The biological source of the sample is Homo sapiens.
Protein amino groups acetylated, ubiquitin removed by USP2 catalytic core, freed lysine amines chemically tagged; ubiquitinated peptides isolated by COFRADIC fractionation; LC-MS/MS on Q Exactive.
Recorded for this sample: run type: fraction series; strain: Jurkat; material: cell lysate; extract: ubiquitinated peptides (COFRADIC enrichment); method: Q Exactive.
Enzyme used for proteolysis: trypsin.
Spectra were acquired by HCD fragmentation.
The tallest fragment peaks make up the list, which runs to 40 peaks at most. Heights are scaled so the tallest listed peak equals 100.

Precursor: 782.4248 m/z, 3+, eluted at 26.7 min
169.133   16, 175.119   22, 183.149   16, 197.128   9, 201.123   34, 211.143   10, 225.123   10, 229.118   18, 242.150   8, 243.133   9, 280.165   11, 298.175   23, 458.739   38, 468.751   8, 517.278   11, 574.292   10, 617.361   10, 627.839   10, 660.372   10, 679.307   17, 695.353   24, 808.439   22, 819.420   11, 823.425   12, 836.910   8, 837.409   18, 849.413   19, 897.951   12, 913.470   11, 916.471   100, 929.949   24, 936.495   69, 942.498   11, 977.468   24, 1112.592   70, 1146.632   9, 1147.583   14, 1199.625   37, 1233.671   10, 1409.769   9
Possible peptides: {"(+43.01)-LHC(+57.02)LKLQPLSPVPSDIEISR": "near certain, 99%"}
Modified residues: carbamylation on the N-terminus and carbamidomethylation on C3; Calculated mass: 2344.2573 Da; Error: -2.0 ppm; Matched intensity: 73%; Stretches of unproven order: L1-L6, P11-V12, S14-D15, I16-S19
Identified fragments: internal PV-28 at 169.133, y1 at 175.119, internal PL-28 at 183.149, internal PV at 197.128, internal LS at 201.123, internal PL at 211.143, internal IE-18 at 225.123, internal DI at 229.118, internal LQ at 242.150, internal IE at 243.133, internal PLS-18 at 280.165, internal PLS at 298.175, y8^2 at 458.739, b7^2 at 468.751, b8^2 at 517.278, y5 at 617.361, b6 at 808.439, y7 at 819.420, y8 at 916.471, b7 at 936.495, y10 at 1112.592, b9 at 1146.632, y11 at 1199.625, b10 at 1233.671, y13 at 1409.769